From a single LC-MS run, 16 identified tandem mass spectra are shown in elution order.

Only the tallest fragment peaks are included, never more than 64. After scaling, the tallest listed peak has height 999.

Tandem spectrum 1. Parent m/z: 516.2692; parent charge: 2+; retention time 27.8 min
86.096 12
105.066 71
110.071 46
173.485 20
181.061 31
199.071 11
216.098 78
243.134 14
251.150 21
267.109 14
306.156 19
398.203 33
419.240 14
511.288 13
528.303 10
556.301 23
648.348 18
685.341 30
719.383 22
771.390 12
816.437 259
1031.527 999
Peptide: SQPAHLHEL (confidence 0.99)
Fragment ions:
86.096 12 immonium L/I
105.066 71 unassigned
110.071 46 immonium H
173.485 20 unassigned
181.061 31 unassigned
199.071 11 b2-NH3
216.098 78 b2
243.134 14 y2-H2O
251.150 21 unassigned
267.109 14 unassigned
306.156 19 int(PAH)
398.203 33 y3
419.240 14 int(PAHL)
511.288 13 y4
528.303 10 unassigned
556.301 23 int(PAHLH)
648.348 18 y5
685.341 30 int(PAHLHE)
719.383 22 y6
771.390 12 b7
816.437 259 y7
1031.527 999 parent

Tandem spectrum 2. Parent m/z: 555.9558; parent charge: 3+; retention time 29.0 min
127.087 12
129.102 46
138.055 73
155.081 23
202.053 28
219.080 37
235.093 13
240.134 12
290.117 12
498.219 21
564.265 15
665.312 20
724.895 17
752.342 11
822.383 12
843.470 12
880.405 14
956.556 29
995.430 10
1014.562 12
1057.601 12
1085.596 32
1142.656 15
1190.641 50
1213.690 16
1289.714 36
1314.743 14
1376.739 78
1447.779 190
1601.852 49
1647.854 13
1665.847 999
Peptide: AM[Oxidation]ASVIVRPSSSTKTD (confidence 0.90)
Fragment ions:
127.087 12 unassigned
129.102 46 unassigned
138.055 73 unassigned
155.081 23 b2-CH4SO
202.053 28 unassigned
219.080 37 b2
235.093 13 y2
240.134 12 unassigned
290.117 12 b3
498.219 21 unassigned
564.265 15 unassigned
665.312 20 unassigned
724.895 17 unassigned
752.342 11 unassigned
822.383 12 y8
843.470 12 unassigned
880.405 14 unassigned
956.556 29 unassigned
995.430 10 unassigned
1014.562 12 unassigned
1057.601 12 unassigned
1085.596 32 unassigned
1142.656 15 unassigned
1190.641 50 y11
1213.690 16 unassigned
1289.714 36 y12
1314.743 14 unassigned
1376.739 78 y13
1447.779 190 y14
1601.852 49 unassigned
1647.854 13 unassigned
1665.847 999 parent

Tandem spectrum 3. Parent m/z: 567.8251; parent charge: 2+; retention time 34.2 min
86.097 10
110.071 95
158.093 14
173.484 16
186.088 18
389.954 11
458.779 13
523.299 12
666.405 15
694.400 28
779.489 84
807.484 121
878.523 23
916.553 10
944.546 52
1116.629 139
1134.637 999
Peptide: NAAPRIALHTA (confidence 0.99)
Fragment ions:
86.097 10 immonium L/I
110.071 95 immonium H
158.093 14 a2
173.484 16 unassigned
186.088 18 b2
389.954 11 unassigned
458.779 13 unassigned
523.299 12 b10²⁺
666.405 15 a7
694.400 28 b7
779.489 84 a8
807.484 121 b8
878.523 23 y8
916.553 10 a9
944.546 52 b9
1116.629 139 unassigned
1134.637 999 parent

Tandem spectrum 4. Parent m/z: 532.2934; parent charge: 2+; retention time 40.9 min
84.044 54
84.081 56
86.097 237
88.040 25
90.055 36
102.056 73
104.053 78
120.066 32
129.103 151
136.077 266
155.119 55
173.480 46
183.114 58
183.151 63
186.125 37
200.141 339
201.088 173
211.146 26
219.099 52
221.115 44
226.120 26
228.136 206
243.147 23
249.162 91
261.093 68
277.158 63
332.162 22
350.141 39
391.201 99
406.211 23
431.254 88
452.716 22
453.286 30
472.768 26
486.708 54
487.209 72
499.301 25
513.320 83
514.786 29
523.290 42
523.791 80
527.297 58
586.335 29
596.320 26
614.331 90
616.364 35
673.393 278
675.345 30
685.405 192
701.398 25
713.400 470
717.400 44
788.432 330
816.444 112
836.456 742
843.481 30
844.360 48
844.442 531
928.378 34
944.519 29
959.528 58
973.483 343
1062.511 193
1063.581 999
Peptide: NLYGGKPITT (confidence 0.99)
Fragment ions:
84.044 54 unassigned
84.081 56 immonium K-NH3
86.097 237 immonium L/I
88.040 25 unassigned
90.055 36 unassigned
102.056 73 y1-H2O
104.053 78 unassigned
120.066 32 y1
129.103 151 unassigned
136.077 266 immonium Y
155.119 55 unassigned
173.480 46 unassigned
183.114 58 unassigned
183.151 63 unassigned
186.125 37 unassigned
200.141 339 a2
201.088 173 unassigned
211.146 26 unassigned
219.099 52 unassigned
221.115 44 y2
226.120 26 unassigned
228.136 206 b2
243.147 23 int(GGK)
249.162 91 unassigned
261.093 68 unassigned
277.158 63 unassigned
332.162 22 unassigned
350.141 39 unassigned
391.201 99 b3
406.211 23 int(YGGK)
431.254 88 y4
452.716 22 unassigned
453.286 30 unassigned
472.768 26 b9²⁺
486.708 54 unassigned
487.209 72 unassigned
499.301 25 unassigned
513.320 83 unassigned
514.786 29 unassigned
523.290 42 parent-H2O²⁺
523.791 80 unassigned
527.297 58 unassigned
586.335 29 unassigned
596.320 26 unassigned
614.331 90 unassigned
616.364 35 unassigned
673.393 278 y7
675.345 30 unassigned
685.405 192 unassigned
701.398 25 unassigned
713.400 470 unassigned
717.400 44 unassigned
788.432 330 unassigned
816.444 112 unassigned
836.456 742 y8
843.481 30 b8
844.360 48 unassigned
844.442 531 unassigned
928.378 34 unassigned
944.519 29 b9
959.528 58 unassigned
973.483 343 unassigned
1062.511 193 unassigned
1063.581 999 parent
Probably mixed in: RLQESVMEA [z=2] - 90.055 [y1]; 219.099 [y2]; 350.141 [y3]; 527.297 [b4]; 614.331 [b5]; 713.400 [b6]; 844.442 [b7]; 973.483 [b8]

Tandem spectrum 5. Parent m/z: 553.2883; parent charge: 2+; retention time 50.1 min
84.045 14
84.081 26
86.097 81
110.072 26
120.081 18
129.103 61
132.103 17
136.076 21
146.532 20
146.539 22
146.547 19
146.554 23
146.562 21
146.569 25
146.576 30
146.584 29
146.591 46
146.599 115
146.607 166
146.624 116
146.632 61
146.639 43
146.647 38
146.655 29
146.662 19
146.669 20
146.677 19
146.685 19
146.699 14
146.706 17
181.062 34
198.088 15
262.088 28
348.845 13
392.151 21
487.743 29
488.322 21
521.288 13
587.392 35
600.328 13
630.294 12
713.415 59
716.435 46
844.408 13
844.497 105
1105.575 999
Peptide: NM[Oxidation]QEVSRLL (confidence 0.90)
Fragment ions:
84.045 14 immonium E-H2O
84.081 26 unassigned
86.097 81 immonium L/I
110.072 26 unassigned
120.081 18 unassigned
129.103 61 unassigned
132.103 17 y1
136.076 21 unassigned
146.532 20 unassigned
146.539 22 unassigned
146.547 19 unassigned
146.554 23 unassigned
146.562 21 unassigned
146.569 25 unassigned
146.576 30 unassigned
146.584 29 unassigned
146.591 46 unassigned
146.599 115 unassigned
146.607 166 unassigned
146.624 116 unassigned
146.632 61 unassigned
146.639 43 unassigned
146.647 38 unassigned
146.655 29 unassigned
146.662 19 unassigned
146.669 20 unassigned
146.677 19 unassigned
146.685 19 unassigned
146.699 14 unassigned
146.706 17 unassigned
181.062 34 unassigned
198.088 15 b2-CH4SO
262.088 28 b2
348.845 13 unassigned
392.151 21 unassigned
487.743 29 b8²⁺
488.322 21 y4
521.288 13 unassigned
587.392 35 y5
600.328 13 unassigned
630.294 12 unassigned
713.415 59 unassigned
716.435 46 y6
844.408 13 unassigned
844.497 105 y7
1105.575 999 parent

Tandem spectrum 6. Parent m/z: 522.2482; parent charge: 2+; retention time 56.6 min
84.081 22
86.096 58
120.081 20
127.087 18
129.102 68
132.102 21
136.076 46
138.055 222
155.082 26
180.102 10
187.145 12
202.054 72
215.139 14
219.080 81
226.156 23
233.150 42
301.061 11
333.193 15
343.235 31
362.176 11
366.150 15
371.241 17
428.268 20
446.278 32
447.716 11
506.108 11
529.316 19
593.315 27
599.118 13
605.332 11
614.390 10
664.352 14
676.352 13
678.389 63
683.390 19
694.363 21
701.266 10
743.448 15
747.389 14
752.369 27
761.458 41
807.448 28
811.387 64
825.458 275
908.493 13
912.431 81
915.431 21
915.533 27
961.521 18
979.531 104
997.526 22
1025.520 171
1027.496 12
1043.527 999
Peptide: AGYM[Oxidation]DFPKV (confidence 0.90)
Fragment ions:
84.081 22 immonium K-NH3
86.096 58 unassigned
120.081 20 immonium F
127.087 18 unassigned
129.102 68 unassigned
132.102 21 unassigned
136.076 46 immonium Y
138.055 222 unassigned
155.082 26 unassigned
180.102 10 unassigned
187.145 12 unassigned
202.054 72 unassigned
215.139 14 unassigned
219.080 81 unassigned
226.156 23 unassigned
233.150 42 unassigned
301.061 11 unassigned
333.193 15 unassigned
343.235 31 y3
362.176 11 unassigned
366.150 15 unassigned
371.241 17 unassigned
428.268 20 unassigned
446.278 32 unassigned
447.716 11 unassigned
506.108 11 unassigned
529.316 19 unassigned
593.315 27 unassigned
599.118 13 unassigned
605.332 11 y5
614.390 10 unassigned
664.352 14 unassigned
676.352 13 unassigned
678.389 63 unassigned
683.390 19 unassigned
694.363 21 unassigned
701.266 10 b6
743.448 15 unassigned
747.389 14 unassigned
752.369 27 y6
761.458 41 unassigned
807.448 28 unassigned
811.387 64 unassigned
825.458 275 unassigned
908.493 13 unassigned
912.431 81 unassigned
915.431 21 y7
915.533 27 unassigned
961.521 18 unassigned
979.531 104 unassigned
997.526 22 unassigned
1025.520 171 unassigned
1027.496 12 unassigned
1043.527 999 unassigned

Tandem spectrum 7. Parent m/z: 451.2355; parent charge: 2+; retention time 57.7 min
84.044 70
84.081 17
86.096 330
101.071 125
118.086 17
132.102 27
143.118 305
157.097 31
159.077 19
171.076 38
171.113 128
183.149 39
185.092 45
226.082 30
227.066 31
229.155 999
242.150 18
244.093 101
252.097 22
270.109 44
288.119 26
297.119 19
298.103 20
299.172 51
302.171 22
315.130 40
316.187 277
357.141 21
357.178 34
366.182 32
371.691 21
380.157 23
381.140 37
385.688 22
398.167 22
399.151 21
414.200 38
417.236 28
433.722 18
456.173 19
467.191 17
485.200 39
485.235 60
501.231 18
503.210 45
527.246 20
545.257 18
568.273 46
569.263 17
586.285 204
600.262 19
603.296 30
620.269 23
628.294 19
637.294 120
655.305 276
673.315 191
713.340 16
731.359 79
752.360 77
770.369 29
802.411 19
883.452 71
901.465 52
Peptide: GLQDATSPI (confidence 0.99)
Fragment ions:
84.044 70 immonium Q-NH3
84.081 17 unassigned
86.096 330 immonium L/I
101.071 125 immonium Q
118.086 17 unassigned
132.102 27 y1
143.118 305 a2
157.097 31 int(SP-CO)
159.077 19 unassigned
171.076 38 unassigned
171.113 128 b2
183.149 39 unassigned
185.092 45 int(SP)
226.082 30 unassigned
227.066 31 unassigned
229.155 999 y2
242.150 18 int(LQ)
244.093 101 int(QD)
252.097 22 unassigned
270.109 44 int(DAT-H2O)
288.119 26 int(DAT)
297.119 19 unassigned
298.103 20 unassigned
299.172 51 b3
302.171 22 unassigned
315.130 40 int(QDA)
316.187 277 y3
357.141 21 unassigned
357.178 34 int(LQD)
366.182 32 unassigned
371.691 21 unassigned
380.157 23 unassigned
381.140 37 unassigned
385.688 22 unassigned
398.167 22 unassigned
399.151 21 unassigned
414.200 38 b4
417.236 28 y4
433.722 18 unassigned
456.173 19 unassigned
467.191 17 unassigned
485.200 39 unassigned
485.235 60 b5
501.231 18 unassigned
503.210 45 unassigned
527.246 20 unassigned
545.257 18 unassigned
568.273 46 b6-H2O
569.263 17 b6-NH3
586.285 204 b6
600.262 19 unassigned
603.296 30 y6
620.269 23 unassigned
628.294 19 unassigned
637.294 120 unassigned
655.305 276 b7-H2O
673.315 191 b7
713.340 16 y7-H2O
731.359 79 y7
752.360 77 b8-H2O
770.369 29 b8
802.411 19 unassigned
883.452 71 unassigned
901.465 52 parent

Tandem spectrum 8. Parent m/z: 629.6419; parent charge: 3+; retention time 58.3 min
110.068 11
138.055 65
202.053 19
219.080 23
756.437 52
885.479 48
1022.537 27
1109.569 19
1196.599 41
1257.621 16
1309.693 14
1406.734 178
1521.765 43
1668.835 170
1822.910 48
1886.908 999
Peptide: AM[Oxidation]FDPLSSHEGASAVVRP (confidence 0.99)
Fragment ions:
110.068 11 unassigned
138.055 65 unassigned
202.053 19 unassigned
219.080 23 b2
756.437 52 y8
885.479 48 y9
1022.537 27 y10
1109.569 19 y11
1196.599 41 y12
1257.621 16 unassigned
1309.693 14 y13
1406.734 178 y14
1521.765 43 y15
1668.835 170 y16
1822.910 48 unassigned
1886.908 999 parent

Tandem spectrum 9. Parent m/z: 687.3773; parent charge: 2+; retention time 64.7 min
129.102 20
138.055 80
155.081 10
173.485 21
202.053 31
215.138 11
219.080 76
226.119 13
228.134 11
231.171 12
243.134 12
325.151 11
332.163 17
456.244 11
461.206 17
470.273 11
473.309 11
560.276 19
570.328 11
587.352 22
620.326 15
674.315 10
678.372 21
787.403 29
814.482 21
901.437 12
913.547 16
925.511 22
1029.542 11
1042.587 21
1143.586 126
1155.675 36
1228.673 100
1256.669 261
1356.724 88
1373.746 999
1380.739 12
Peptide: AM[Oxidation]IEVNINKNLV (confidence 0.99)
Fragment ions:
129.102 20 unassigned
138.055 80 unassigned
155.081 10 b2-CH4SO
173.485 21 unassigned
202.053 31 unassigned
215.138 11 unassigned
219.080 76 b2
226.119 13 unassigned
228.134 11 unassigned
231.171 12 y2
243.134 12 unassigned
325.151 11 unassigned
332.163 17 b3
456.244 11 int(IEVN)
461.206 17 b4
470.273 11 int(NINK)
473.309 11 y4
560.276 19 b5
570.328 11 y5-NH3
587.352 22 y5
620.326 15 b11-NH3²⁺
674.315 10 b6
678.372 21 parent-H2O²⁺
787.403 29 b7
814.482 21 y7
901.437 12 b8
913.547 16 y8
925.511 22 unassigned
1029.542 11 b9
1042.587 21 y9
1143.586 126 b10
1155.675 36 y10
1228.673 100 a11
1256.669 261 b11
1356.724 88 unassigned
1373.746 999 parent
1380.739 12 unassigned

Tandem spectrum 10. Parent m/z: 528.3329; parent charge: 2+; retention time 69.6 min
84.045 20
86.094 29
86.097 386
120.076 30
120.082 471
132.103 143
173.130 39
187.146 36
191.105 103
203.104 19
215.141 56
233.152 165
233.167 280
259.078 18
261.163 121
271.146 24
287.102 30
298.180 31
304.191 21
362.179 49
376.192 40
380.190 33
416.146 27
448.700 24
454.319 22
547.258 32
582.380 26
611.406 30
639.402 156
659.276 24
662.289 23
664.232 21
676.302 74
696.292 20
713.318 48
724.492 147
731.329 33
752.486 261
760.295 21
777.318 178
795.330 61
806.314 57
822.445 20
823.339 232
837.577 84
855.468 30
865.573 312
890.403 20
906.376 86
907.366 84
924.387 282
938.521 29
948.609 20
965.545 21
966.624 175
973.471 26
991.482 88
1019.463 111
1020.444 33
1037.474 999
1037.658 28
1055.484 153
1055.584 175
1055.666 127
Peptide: RIAIQGIITA (confidence 0.99)
Fragment ions:
84.045 20 immonium Q-NH3
86.094 29 unassigned
86.097 386 immonium L/I
120.076 30 unassigned
120.082 471 unassigned
132.103 143 unassigned
173.130 39 unassigned
187.146 36 unassigned
191.105 103 y2
203.104 19 unassigned
215.141 56 unassigned
233.152 165 unassigned
233.167 280 unassigned
259.078 18 unassigned
261.163 121 unassigned
271.146 24 unassigned
287.102 30 unassigned
298.180 31 unassigned
304.191 21 y3
362.179 49 unassigned
376.192 40 unassigned
380.190 33 unassigned
416.146 27 unassigned
448.700 24 unassigned
454.319 22 b4
547.258 32 unassigned
582.380 26 b5
611.406 30 a6
639.402 156 b6
659.276 24 unassigned
662.289 23 unassigned
664.232 21 unassigned
676.302 74 unassigned
696.292 20 unassigned
713.318 48 unassigned
724.492 147 a7
731.329 33 unassigned
752.486 261 b7
760.295 21 unassigned
777.318 178 unassigned
795.330 61 unassigned
806.314 57 unassigned
822.445 20 unassigned
823.339 232 unassigned
837.577 84 a8
855.468 30 unassigned
865.573 312 b8
890.403 20 unassigned
906.376 86 unassigned
907.366 84 unassigned
924.387 282 unassigned
938.521 29 unassigned
948.609 20 b9-H2O
965.545 21 unassigned
966.624 175 b9
973.471 26 unassigned
991.482 88 unassigned
1019.463 111 unassigned
1020.444 33 unassigned
1037.474 999 unassigned
1037.658 28 unassigned
1055.484 153 unassigned
1055.584 175 unassigned
1055.666 127 parent
Probably mixed in: FLDGNEM[Oxidation]TL [z=2] - 132.103 [y1]; 233.152 [y2]; 261.163 [b2]; 376.192 [b3]; 380.190 [y3]; 547.258 [b5]; 676.302 [b6]; 795.330 [y7]; 823.339 [b7]; 924.387 [b8]

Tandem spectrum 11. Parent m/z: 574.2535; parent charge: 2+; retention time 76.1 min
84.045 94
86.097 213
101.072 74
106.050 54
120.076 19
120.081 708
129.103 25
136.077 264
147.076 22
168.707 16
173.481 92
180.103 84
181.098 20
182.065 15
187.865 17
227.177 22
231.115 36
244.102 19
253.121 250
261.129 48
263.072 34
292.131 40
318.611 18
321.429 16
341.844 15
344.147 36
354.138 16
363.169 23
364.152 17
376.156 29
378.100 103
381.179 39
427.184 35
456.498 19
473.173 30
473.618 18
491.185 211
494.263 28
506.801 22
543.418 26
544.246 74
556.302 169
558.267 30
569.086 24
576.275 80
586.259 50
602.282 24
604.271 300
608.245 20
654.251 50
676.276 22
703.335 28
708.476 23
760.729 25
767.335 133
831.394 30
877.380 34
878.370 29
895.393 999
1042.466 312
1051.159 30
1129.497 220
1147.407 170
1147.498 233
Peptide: LM[Oxidation]DDIYQFS (confidence 0.99)
Fragment ions:
84.045 94 immonium Q-NH3
86.097 213 immonium L/I
101.072 74 immonium Q
106.050 54 y1
120.076 19 unassigned
120.081 708 immonium F
129.103 25 unassigned
136.077 264 immonium Y
147.076 22 unassigned
168.707 16 unassigned
173.481 92 unassigned
180.103 84 unassigned
181.098 20 unassigned
182.065 15 unassigned
187.865 17 unassigned
227.177 22 unassigned
231.115 36 unassigned
244.102 19 unassigned
253.121 250 y2
261.129 48 b2
263.072 34 int(M[Oxidation]D)
292.131 40 int(YQ)
318.611 18 unassigned
321.429 16 unassigned
341.844 15 unassigned
344.147 36 int(DDI)
354.138 16 unassigned
363.169 23 y3-H2O
364.152 17 y3-NH3
376.156 29 b3
378.100 103 int(M[Oxidation]DD)
381.179 39 y3
427.184 35 b4-CH4SO
456.498 19 unassigned
473.173 30 b4-H2O
473.618 18 unassigned
491.185 211 b4
494.263 28 unassigned
506.801 22 unassigned
543.418 26 unassigned
544.246 74 y4
556.302 169 unassigned
558.267 30 unassigned
569.086 24 unassigned
576.275 80 a5
586.259 50 b5-H2O
602.282 24 unassigned
604.271 300 b5
608.245 20 unassigned
654.251 50 unassigned
676.276 22 unassigned
703.335 28 b6-CH4SO
708.476 23 unassigned
760.729 25 unassigned
767.335 133 b6
831.394 30 b7-CH4SO
877.380 34 b7-H2O
878.370 29 b7-NH3
895.393 999 b7
1042.466 312 b8
1051.159 30 unassigned
1129.497 220 unassigned
1147.407 170 unassigned
1147.498 233 unassigned

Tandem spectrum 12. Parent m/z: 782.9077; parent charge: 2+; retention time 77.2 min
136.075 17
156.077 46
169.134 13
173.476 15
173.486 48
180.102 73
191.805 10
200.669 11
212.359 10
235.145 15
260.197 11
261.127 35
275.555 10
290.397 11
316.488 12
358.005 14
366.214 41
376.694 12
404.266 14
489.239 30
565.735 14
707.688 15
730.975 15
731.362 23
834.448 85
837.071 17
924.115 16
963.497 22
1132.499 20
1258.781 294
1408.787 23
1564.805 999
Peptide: LM[Oxidation]LDLEPASAAAPLH (confidence 0.90)
Fragment ions:
136.075 17 unassigned
156.077 46 y1
169.134 13 unassigned
173.476 15 unassigned
173.486 48 unassigned
180.102 73 unassigned
191.805 10 unassigned
200.669 11 unassigned
212.359 10 unassigned
235.145 15 unassigned
260.197 11 unassigned
261.127 35 b2
275.555 10 unassigned
290.397 11 unassigned
316.488 12 unassigned
358.005 14 unassigned
366.214 41 y3
376.694 12 unassigned
404.266 14 unassigned
489.239 30 b4
565.735 14 unassigned
707.688 15 unassigned
730.975 15 unassigned
731.362 23 b6
834.448 85 y9
837.071 17 unassigned
924.115 16 unassigned
963.497 22 y10
1132.499 20 unassigned
1258.781 294 unassigned
1408.787 23 unassigned
1564.805 999 parent

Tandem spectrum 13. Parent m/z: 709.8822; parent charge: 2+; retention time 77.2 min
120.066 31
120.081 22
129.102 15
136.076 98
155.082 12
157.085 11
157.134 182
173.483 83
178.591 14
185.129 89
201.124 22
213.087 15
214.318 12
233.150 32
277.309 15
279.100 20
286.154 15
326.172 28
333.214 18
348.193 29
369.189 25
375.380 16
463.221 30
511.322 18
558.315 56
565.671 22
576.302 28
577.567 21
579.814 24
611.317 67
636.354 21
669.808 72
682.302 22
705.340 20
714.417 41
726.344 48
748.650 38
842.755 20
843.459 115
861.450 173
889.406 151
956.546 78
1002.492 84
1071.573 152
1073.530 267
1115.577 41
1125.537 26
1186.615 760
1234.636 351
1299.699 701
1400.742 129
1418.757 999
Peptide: AIYDIERPDLIT (confidence 0.99)
Fragment ions:
120.066 31 y1
120.081 22 unassigned
129.102 15 unassigned
136.076 98 immonium Y
155.082 12 unassigned
157.085 11 unassigned
157.134 182 a2
173.483 83 unassigned
178.591 14 unassigned
185.129 89 b2
201.124 22 unassigned
213.087 15 int(PD)
214.318 12 unassigned
233.150 32 y2
277.309 15 unassigned
279.100 20 int(YD)
286.154 15 int(ER)
326.172 28 int(PDL)
333.214 18 unassigned
348.193 29 b3
369.189 25 int(RPD)
375.380 16 unassigned
463.221 30 b4
511.322 18 unassigned
558.315 56 y5
565.671 22 unassigned
576.302 28 b5
577.567 21 unassigned
579.814 24 unassigned
611.317 67 unassigned
636.354 21 unassigned
669.808 72 unassigned
682.302 22 unassigned
705.340 20 unassigned
714.417 41 y6
726.344 48 unassigned
748.650 38 unassigned
842.755 20 unassigned
843.459 115 y7
861.450 173 b7
889.406 151 unassigned
956.546 78 y8
1002.492 84 unassigned
1071.573 152 y9
1073.530 267 b9
1115.577 41 unassigned
1125.537 26 unassigned
1186.615 760 b10
1234.636 351 y10
1299.699 701 b11
1400.742 129 unassigned
1418.757 999 parent

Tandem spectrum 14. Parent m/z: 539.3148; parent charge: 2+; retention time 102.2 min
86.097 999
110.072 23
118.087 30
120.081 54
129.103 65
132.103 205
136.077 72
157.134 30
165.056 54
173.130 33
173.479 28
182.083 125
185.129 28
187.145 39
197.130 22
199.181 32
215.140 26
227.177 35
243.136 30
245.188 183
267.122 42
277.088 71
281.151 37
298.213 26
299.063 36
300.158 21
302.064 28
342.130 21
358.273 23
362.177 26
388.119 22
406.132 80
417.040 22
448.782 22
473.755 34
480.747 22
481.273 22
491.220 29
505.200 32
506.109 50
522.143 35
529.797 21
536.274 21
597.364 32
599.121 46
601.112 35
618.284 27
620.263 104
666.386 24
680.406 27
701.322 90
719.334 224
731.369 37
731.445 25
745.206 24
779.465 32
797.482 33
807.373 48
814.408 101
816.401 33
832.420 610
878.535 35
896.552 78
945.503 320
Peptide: ALLEGLTVVY (confidence 0.99)
Fragment ions:
86.097 999 immonium L/I
110.072 23 unassigned
118.087 30 unassigned
120.081 54 unassigned
129.103 65 unassigned
132.103 205 unassigned
136.077 72 immonium Y
157.134 30 a2
165.056 54 unassigned
173.130 33 unassigned
173.479 28 unassigned
182.083 125 y1
185.129 28 b2
187.145 39 unassigned
197.130 22 unassigned
199.181 32 unassigned
215.140 26 unassigned
227.177 35 unassigned
243.136 30 unassigned
245.188 183 unassigned
267.122 42 unassigned
277.088 71 unassigned
281.151 37 y2
298.213 26 b3
299.063 36 unassigned
300.158 21 int(LEG)
302.064 28 unassigned
342.130 21 unassigned
358.273 23 unassigned
362.177 26 unassigned
388.119 22 unassigned
406.132 80 unassigned
417.040 22 unassigned
448.782 22 unassigned
473.755 34 unassigned
480.747 22 unassigned
481.273 22 y4
491.220 29 unassigned
505.200 32 unassigned
506.109 50 unassigned
522.143 35 unassigned
529.797 21 unassigned
536.274 21 unassigned
597.364 32 b6
599.121 46 unassigned
601.112 35 unassigned
618.284 27 unassigned
620.263 104 unassigned
666.386 24 unassigned
680.406 27 b7-H2O
701.322 90 unassigned
719.334 224 unassigned
731.369 37 unassigned
731.445 25 unassigned
745.206 24 unassigned
779.465 32 b8-H2O
797.482 33 b8
807.373 48 unassigned
814.408 101 unassigned
816.401 33 unassigned
832.420 610 unassigned
878.535 35 b9-H2O
896.552 78 b9
945.503 320 unassigned
Probably mixed in: TLM[Oxidation]EEVLLL [z=2] - 132.103 [y1]; 215.140 [b2]; 245.188 [y2]; 358.273 [y3]; 362.177 [b3]; 491.220 [b4]; 620.263 [b5]; 719.334 [b6]; 832.420 [b7]; 945.503 [b8]

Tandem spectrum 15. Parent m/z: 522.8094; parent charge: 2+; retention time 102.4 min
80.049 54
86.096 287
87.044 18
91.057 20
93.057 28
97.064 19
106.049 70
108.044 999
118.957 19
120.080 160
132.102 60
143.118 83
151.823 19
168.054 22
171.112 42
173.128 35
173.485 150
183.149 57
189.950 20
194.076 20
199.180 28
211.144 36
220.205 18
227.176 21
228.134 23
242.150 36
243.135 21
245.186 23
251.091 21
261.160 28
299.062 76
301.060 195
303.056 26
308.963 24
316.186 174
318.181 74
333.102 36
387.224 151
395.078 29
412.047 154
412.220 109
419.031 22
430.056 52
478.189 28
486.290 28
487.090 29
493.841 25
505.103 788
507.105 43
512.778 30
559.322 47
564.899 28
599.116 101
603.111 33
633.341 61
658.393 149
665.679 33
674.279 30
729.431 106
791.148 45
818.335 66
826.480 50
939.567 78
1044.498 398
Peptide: GLFLQVAPLS (confidence 0.99)
Fragment ions:
80.049 54 unassigned
86.096 287 immonium L/I
87.044 18 unassigned
91.057 20 unassigned
93.057 28 unassigned
97.064 19 unassigned
106.049 70 y1
108.044 999 unassigned
118.957 19 unassigned
120.080 160 immonium F
132.102 60 unassigned
143.118 83 a2
151.823 19 unassigned
168.054 22 unassigned
171.112 42 b2
173.128 35 unassigned
173.485 150 unassigned
183.149 57 unassigned
189.950 20 unassigned
194.076 20 unassigned
199.180 28 unassigned
211.144 36 unassigned
220.205 18 unassigned
227.176 21 unassigned
228.134 23 unassigned
242.150 36 unassigned
243.135 21 unassigned
245.186 23 unassigned
251.091 21 unassigned
261.160 28 unassigned
299.062 76 unassigned
301.060 195 unassigned
303.056 26 unassigned
308.963 24 unassigned
316.186 174 y3
318.181 74 b3
333.102 36 unassigned
387.224 151 y4
395.078 29 unassigned
412.047 154 unassigned
412.220 109 unassigned
419.031 22 unassigned
430.056 52 unassigned
478.189 28 unassigned
486.290 28 y5
487.090 29 unassigned
493.841 25 unassigned
505.103 788 unassigned
507.105 43 unassigned
512.778 30 unassigned
559.322 47 b5
564.899 28 unassigned
599.116 101 unassigned
603.111 33 unassigned
633.341 61 unassigned
658.393 149 b6
665.679 33 unassigned
674.279 30 unassigned
729.431 106 b7
791.148 45 unassigned
818.335 66 unassigned
826.480 50 b8
939.567 78 b9
1044.498 398 unassigned

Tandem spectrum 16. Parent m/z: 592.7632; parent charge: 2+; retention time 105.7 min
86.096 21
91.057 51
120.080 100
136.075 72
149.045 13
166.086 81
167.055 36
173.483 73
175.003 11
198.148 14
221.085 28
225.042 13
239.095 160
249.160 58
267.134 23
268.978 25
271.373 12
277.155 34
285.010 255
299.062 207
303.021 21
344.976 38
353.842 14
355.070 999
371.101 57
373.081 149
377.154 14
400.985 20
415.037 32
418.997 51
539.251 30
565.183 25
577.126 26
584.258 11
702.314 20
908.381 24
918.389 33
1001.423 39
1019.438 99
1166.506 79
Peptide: YLFDYTDTF (confidence 0.99)
Fragment ions:
86.096 21 immonium L/I
91.057 51 unassigned
120.080 100 immonium F
136.075 72 immonium Y
149.045 13 unassigned
166.086 81 y1
167.055 36 unassigned
173.483 73 unassigned
175.003 11 unassigned
198.148 14 unassigned
221.085 28 unassigned
225.042 13 unassigned
239.095 160 unassigned
249.160 58 a2
267.134 23 y2
268.978 25 unassigned
271.373 12 unassigned
277.155 34 b2
285.010 255 unassigned
299.062 207 unassigned
303.021 21 unassigned
344.976 38 unassigned
353.842 14 unassigned
355.070 999 unassigned
371.101 57 unassigned
373.081 149 unassigned
377.154 14 unassigned
400.985 20 unassigned
415.037 32 unassigned
418.997 51 unassigned
539.251 30 b4
565.183 25 unassigned
577.126 26 unassigned
584.258 11 unassigned
702.314 20 b5
908.381 24 unassigned
918.389 33 b7
1001.423 39 b8-H2O
1019.438 99 b8
1166.506 79 unassigned

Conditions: Sample organism: Homo sapiens. The peptides were not produced by a protease digestion step. Instrument | Orbitrap Fusion.